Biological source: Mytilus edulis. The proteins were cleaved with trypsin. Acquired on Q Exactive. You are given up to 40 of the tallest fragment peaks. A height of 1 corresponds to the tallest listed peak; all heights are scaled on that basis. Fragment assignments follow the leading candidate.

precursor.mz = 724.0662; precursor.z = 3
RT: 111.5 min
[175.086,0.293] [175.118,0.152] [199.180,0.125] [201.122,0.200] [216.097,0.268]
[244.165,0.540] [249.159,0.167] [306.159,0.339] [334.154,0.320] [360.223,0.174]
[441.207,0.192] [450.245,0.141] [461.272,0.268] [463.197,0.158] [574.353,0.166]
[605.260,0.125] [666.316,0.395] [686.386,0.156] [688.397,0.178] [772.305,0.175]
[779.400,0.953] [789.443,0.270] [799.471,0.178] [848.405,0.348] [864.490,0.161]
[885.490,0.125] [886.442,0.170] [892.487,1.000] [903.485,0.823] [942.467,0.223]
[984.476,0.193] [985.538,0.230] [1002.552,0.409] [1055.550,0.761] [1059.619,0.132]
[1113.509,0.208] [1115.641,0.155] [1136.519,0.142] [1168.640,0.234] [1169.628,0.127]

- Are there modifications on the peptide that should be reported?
  The answer is no.

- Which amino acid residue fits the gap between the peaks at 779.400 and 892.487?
  The interval measures 113.087 and matches leucine or isoleucine (L/I), residue mass 113.084.

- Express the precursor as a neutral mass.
  Computed: 2169.177 Da. Method: (m/z − 1.00728) × 3.

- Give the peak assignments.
  360.223	y3
461.272	y4
574.353	y5
688.397	y6
789.443	y7
903.485	y8
1002.552	y9
1115.641	y10
450.245	b4
666.316	b6
779.400	b7
892.487	b8
1055.550	b9
1168.640	b10
985.538	y9-NH3
864.490	a8
216.097	internal NT

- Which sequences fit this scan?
  LAHQTDLLYLVNTNLTNVK (99%)

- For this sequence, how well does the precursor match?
  -1.2 ppm, based on a calculated m/z of 724.0671.

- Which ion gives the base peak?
  Peak at m/z 892.487, assigned b8: the first 8 residues (LAHQTDLL), charge 1+.

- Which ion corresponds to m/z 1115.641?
  m/z 1115.641 corresponds to y10, i.e. the last 10 residues (LVNTNLTNVK), charge 1+.

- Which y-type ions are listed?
  y3, y4, y5, y6, y7, y8, y9 and y10.